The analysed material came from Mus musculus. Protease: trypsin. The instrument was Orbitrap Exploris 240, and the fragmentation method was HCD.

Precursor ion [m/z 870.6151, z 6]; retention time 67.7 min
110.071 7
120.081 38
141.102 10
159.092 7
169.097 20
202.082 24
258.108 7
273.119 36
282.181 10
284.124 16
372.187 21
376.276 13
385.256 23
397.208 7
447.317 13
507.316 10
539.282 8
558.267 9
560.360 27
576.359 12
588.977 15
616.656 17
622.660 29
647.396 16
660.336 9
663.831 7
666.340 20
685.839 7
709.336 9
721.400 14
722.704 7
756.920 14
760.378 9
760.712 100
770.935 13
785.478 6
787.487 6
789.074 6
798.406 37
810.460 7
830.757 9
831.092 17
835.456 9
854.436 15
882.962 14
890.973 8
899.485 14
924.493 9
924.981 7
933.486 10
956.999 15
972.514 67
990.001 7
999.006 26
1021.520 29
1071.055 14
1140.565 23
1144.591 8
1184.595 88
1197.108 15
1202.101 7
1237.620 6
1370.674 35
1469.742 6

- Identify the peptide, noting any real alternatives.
  (+229.16)-K(+229.16)AHC(+57.02)LSEVEHDTMPADLPAIAADFVEDQEVC(+57.02)K(+229.16)NYAEAK(+229.16), secure

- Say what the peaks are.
  y1 +K(+229.16) at 376.28, y2 +A at 447.32, y3 +E at 576.36, y4 +A at 647.40, y5 +Y at 810.46, y6 +N at 924.49, y8++ +C(+57.02)K(+229.16) at 721.40, y9++ +V at 770.94, y10++ +E at 835.46, y11++ +Q at 899.49, y12++ +D at 957.00, y13++ +E at 1021.52, y14++ +V at 1071.06, y15++ +F at 1144.59, y16++ +D at 1202.10, y17++ +A at 1237.62, b9++ at 756.92, b11++ +HD at 882.96, b11+++ at 588.98, b12++ +T at 933.49, b12+++ at 622.66, b13++ +M at 999.01, b13+++ at 666.34, b16++ +PAD at 1140.57, b16+++ at 760.71, b17++ +L at 1197.11, b17+++ at 798.41, b18+++ +P at 830.76, b19+++ +A at 854.44, y11-NH3++ at 890.97, b12-NH3++ at 924.98, b13-H2O++ at 990.00, int(PA-CO) at 141.10, int(PA) at 169.10, int(QE) at 258.11, int(LPA) at 282.18, int(PAD) at 284.12, int(PADL) at 397.21, int(PAIAAD) at 539.28, H immonium at 110.07, F immonium at 120.08, b18+++ isotope at 831.09